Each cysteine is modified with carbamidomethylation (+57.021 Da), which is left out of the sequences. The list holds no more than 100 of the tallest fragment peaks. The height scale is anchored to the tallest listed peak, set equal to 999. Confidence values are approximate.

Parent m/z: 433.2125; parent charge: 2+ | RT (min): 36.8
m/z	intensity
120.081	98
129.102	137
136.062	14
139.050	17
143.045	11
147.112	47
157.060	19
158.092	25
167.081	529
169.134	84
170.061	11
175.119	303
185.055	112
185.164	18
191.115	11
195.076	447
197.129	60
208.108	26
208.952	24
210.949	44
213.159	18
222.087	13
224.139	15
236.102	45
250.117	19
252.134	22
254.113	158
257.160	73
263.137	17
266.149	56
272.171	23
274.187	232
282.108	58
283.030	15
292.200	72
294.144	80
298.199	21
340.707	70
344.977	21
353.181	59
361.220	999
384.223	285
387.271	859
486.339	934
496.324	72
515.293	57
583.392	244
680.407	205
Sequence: DS(ph)PVIVR
Probability: 99%
Formula: C34H61N10O14P
Monoisotopic mass: 864.4106 Da
Precursor error: -0.2 ppm
Intensity explained: 50%
Backbone bonds with an ion: 5 of 6
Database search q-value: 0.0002
Protein: Protein capicua homolog (CIC, Q96RK0)
Taxon: Homo sapiens
Order taken from the database: D1-S2
Interpreted peaks:
- y4, 486.34
- y3, 387.27
- y1, 175.12
- precursor-98^2, 384.22
- y5, 583.39
- y2, 274.19
- b2-98, 185.06
- int PV-28, 169.13
- y2-17, 257.16
- y5^2, 292.20
- int PV, 197.13
- b3-98, 282.11
- y1-17, 158.09
- int VI-28, 185.16
- int VI, 213.16
- b2, 283.03

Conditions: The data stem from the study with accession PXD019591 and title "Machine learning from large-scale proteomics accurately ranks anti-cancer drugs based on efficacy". Organism(s): Homo sapiens. Experimental condition: material: cancer cell line. Proteins were cut into peptides with trypsin. What were the spectra measured on? Q Exactive Plus.